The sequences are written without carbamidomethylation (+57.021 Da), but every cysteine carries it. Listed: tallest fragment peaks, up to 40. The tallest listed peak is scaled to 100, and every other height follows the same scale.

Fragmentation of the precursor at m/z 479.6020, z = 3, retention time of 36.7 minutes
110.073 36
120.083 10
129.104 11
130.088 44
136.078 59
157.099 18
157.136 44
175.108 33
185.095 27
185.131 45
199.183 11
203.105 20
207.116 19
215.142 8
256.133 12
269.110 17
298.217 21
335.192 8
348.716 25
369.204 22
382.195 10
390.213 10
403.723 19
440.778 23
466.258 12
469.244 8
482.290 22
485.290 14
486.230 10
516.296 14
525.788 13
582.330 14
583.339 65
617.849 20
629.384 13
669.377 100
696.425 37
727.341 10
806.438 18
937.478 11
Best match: TTAIIMHPSPVNR, near certain, 99%
Molecular formula: C62H105N19O18S
Calculated monoisotopic mass: 1435.7606 Da
Precursor error: +16.4 ppm
Share of listed intensity explained: 53%
Backbone bonds with an ion: 7 of 12
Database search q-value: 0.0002
Source protein: Aspartate carbamoyltransferase (pyrB, A0A1D2LD53)
Neutral mass: 1435.784 Da
Order not shown by the fragments: P8-S9, P10-R13
Peak identities:
110.073 36 immonium H
120.083 10 ?
129.104 11 ?
130.088 44 ?
136.078 59 ?
157.099 18 ?
157.136 44 internal AI-CO
175.108 33 a2
185.095 27 b2-H2O
185.131 45 internal AI
199.183 11 ?
203.105 20 b2
207.116 19 ?
215.142 8 ?
256.133 12 b3-H2O
269.110 17 internal MH
298.217 21 internal AII
335.192 8 y6^2
348.716 25 ?
369.204 22 ?
382.195 10 internal IMH
390.213 10 ?
403.723 19 y7^2
440.778 23 ?
466.258 12 ?
469.244 8 y8^2
482.290 22 ?
485.290 14 y4
486.230 10 ?
516.296 14 ?
525.788 13 y9^2
582.330 14 y10^2
583.339 65 ?
617.849 20 y11^2
629.384 13 ?
669.377 100 y6
696.425 37 ?
727.341 10 ?
806.438 18 y7
937.478 11 y8

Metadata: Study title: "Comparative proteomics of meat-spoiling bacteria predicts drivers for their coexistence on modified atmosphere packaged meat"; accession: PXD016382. The sample: material: bacterial cells; medium: meat simulation medium; time: exponential growth phase. Digestion: trypsin. Recorded with HCD fragmentation (instrument: Q Exactive HF-X).